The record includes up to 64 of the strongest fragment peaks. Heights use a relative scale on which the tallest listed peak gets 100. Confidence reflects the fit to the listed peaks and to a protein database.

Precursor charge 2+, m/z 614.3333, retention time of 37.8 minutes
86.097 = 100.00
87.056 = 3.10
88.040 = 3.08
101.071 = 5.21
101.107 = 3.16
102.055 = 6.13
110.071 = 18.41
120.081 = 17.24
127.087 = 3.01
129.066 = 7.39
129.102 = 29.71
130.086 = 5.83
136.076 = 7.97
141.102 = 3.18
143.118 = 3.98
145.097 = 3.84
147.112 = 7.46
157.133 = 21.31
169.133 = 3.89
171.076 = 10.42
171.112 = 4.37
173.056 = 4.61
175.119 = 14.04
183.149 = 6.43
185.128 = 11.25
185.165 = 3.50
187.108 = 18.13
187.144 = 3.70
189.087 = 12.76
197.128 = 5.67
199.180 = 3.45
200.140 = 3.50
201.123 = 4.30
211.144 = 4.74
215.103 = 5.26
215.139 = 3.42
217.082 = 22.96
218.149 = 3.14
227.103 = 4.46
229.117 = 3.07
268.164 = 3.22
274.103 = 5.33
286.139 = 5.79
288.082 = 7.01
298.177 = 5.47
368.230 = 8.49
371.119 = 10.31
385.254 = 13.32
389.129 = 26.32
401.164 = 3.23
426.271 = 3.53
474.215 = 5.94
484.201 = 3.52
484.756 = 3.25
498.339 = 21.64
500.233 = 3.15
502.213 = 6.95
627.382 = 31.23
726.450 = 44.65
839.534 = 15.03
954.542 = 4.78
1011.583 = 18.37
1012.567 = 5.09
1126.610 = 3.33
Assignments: 86.097 -> L/I immonium, 88.040 -> D immonium, 102.055 -> E immonium, 173.056 -> int(DG), 175.119 -> y1, 183.149 -> int(LP-CO), 189.087 -> a2, 201.123 -> int(DI-CO), 211.144 -> int(LP), 217.082 -> b2, 229.117 -> int(DI), 274.103 -> b3, 286.139 -> int(GDI), 288.082 -> int(DGD), 368.230 -> y3-NH3, 371.119 -> b4-H2O, 385.254 -> y3, 389.129 -> b4, 401.164 -> int(DGDI), 474.215 -> a5, 484.201 -> b5-H2O, 498.339 -> y4, 502.213 -> b5, 627.382 -> y5, 726.450 -> y6, 839.534 -> y7, 1011.583 -> y9, 1126.610 -> y10
Putative peptide: TDGDIVELPIR, probability 99%
PTMs: none
Molecular formula: C53H90N14O19
Calculated monoisotopic mass: 1226.6507 Da
Intensity explained: 62%
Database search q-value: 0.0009
Organism: Pseudoramibacter alactolyticus
Measured neutral mass: 1226.652 Da
Residues the ladder does not order: P9-I10

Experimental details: Species listed for the study: Anaerostipes caccae and Pseudoramibacter alactolyticus. Conditions of this sample: material: cells; time: mid-exponential phase. Digestion of the proteins employed trypsin. Fragmentation was carried out by HCD, with Q Exactive as the instrument.